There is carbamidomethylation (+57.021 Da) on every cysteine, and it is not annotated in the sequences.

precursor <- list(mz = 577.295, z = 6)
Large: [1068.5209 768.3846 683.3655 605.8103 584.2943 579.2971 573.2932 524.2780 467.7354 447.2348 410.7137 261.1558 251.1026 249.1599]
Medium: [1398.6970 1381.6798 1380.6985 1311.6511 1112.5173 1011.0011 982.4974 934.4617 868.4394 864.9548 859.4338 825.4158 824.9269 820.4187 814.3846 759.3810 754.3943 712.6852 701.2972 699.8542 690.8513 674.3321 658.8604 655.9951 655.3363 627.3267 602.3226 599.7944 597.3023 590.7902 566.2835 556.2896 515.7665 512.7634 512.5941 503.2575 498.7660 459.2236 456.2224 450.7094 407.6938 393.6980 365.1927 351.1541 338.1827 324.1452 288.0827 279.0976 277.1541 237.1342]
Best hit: DYEHRLPLSSISHLSIDGDLYLNHVHWGGK (high, 99%)
PTMs: none
Formula: C156H232N44O46
Matched intensity: 85%
Observed mass: 3457.726 Da
Annotation:
ion	m/z
HV internal	237.13
LY-CO internal	249.16
a(2)	251.10
y(3)	261.16
LY internal	277.15
b(2)	279.10
DGD internal	288.08
HW internal	324.15
ISH internal	338.18
b(5)++	351.15
LNH internal	365.19
b(6)++	407.69
y(7)++	410.71
y(4)	447.23
b(7)++	456.22
y(8)-NH3++	459.22
y(8)++	467.74
b(13)+++	512.59
b(8)++	512.76
y(9)-NH3++	515.77
y(9)++	524.28
b(15)+++	579.30
y(5)	584.29
b(10)-H2O++	590.79
y(10)-NH3++	597.30
b(10)++	599.79
y(10)++	605.81
b(17)+++	655.34
y(6)	683.37
b(12)-H2O++	690.85
b(12)++	699.85
b(5)	701.30
b(19)+++	712.69
y(20)+++	754.39
b(13)-H2O++	759.38
b(13)++	768.38
b(6)	814.38
y(7)	820.42
b(14)++	824.93
b(15)-H2O++	859.43
b(15)++	868.44
y(8)	934.46
b(17)++	982.50
b(18)++	1011.00
b(19)++	1068.52
b(12)-H2O	1380.70
b(12)-NH3	1381.68
b(12)	1398.70

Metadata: Species in the dataset: Caenorhabditis elegans and Homo sapiens. The proteins were cleaved with trypsin. Measured on Q Exactive HF (HCD).